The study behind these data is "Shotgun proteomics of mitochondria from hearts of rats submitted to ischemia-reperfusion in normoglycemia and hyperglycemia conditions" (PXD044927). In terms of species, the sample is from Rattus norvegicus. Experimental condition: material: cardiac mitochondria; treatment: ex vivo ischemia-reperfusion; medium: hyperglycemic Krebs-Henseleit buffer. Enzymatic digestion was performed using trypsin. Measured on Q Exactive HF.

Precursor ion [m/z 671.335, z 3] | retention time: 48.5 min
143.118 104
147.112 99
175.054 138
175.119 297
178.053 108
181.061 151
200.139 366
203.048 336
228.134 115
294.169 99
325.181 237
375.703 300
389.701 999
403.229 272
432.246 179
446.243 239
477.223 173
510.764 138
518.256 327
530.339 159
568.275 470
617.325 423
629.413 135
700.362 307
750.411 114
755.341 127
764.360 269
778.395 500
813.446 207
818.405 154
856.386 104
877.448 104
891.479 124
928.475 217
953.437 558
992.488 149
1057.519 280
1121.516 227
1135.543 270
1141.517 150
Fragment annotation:
175.119 y1
403.229 y3
518.256 y4
617.325 y5
764.360 y6
877.448 y7
1121.516 y9
294.169 b2
325.181 b5(2+)
778.395 b6
389.701 b6(2+)
891.479 b7
446.243 b7(2+)
510.764 b8(2+)
1135.543 b9
568.275 b9(2+)
700.362 y6-CH4SO
813.446 y7-CH4SO
928.475 y8-CH4SO
1057.519 y9-CH4SO
Candidate: HRLQNEIEDLM[+15.9949]VDVER (prob. 99%)
Chemical formula: C83H138N26O30S | Theoretical neutral mass: 2010.9793 Da | Share of listed intensity explained: 62% | Observed mass: 2010.983 Da | Order taken from the database: H1-R2, L3-N5, V14-E15